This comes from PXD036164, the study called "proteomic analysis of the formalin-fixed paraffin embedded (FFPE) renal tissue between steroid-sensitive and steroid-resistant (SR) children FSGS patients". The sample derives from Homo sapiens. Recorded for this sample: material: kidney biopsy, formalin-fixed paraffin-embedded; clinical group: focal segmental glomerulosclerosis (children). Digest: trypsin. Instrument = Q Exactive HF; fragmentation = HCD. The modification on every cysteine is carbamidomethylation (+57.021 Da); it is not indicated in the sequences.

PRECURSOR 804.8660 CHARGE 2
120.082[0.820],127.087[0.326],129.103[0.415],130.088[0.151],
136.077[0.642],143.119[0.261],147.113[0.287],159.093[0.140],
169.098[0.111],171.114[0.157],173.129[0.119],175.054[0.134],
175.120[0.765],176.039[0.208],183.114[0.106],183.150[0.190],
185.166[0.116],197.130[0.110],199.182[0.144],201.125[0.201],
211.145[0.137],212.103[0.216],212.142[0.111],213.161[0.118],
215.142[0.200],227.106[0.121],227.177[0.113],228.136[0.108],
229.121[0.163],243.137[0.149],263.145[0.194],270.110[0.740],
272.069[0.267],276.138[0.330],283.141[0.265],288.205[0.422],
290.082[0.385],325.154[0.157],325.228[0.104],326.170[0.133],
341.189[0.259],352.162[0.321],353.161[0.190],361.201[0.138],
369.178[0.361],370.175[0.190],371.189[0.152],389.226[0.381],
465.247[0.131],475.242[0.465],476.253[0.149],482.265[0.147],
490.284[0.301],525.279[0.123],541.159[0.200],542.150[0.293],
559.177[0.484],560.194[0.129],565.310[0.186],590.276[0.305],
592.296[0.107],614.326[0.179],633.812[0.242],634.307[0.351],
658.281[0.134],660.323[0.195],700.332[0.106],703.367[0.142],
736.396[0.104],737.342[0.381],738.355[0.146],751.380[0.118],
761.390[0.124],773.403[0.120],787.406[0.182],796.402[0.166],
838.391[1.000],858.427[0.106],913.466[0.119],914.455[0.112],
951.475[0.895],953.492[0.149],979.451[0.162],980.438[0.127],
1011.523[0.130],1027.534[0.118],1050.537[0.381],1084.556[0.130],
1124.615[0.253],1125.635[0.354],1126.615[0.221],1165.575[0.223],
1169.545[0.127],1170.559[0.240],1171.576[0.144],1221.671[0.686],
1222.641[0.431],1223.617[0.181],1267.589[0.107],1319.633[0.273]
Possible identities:
  [+27.9949]-M[+15.9949]NPGDVITFDNWR: 0.90
Modifications: formylation on the N-terminus and oxidation on M1
Molecular formula: C70H101N19O23S
Precursor error: +8.5 ppm
Matched intensity: 37%
Backbone bonds with an ion: 11 of 12
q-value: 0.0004
Protein: Gamma-butyrobetaine dioxygenase (BBOX1, O75936)
Location: 332-344
What each peak is:
| m/z | ion |
|---|---|
| 120.082 | imm F |
| 159.093 | imm W |
| 175.120 | y1 |
| 176.039 | b1 |
| 270.110 | internal PGD |
| 272.069 | b2-H2O |
| 290.082 | b2 |
| 361.201 | y2 |
| 369.178 | internal PGDV |
| 475.242 | y3 |
| 482.265 | internal PGDVI |
| 542.150 | b5-NH3 |
| 559.177 | b5 |
| 590.276 | y4 |
| 660.323 | y11++ |
| 737.342 | y5 |
| 838.391 | y6 |
| 951.475 | y7 |
| 1050.537 | y8 |
| 1165.575 | y9 |
| 1319.633 | y11 |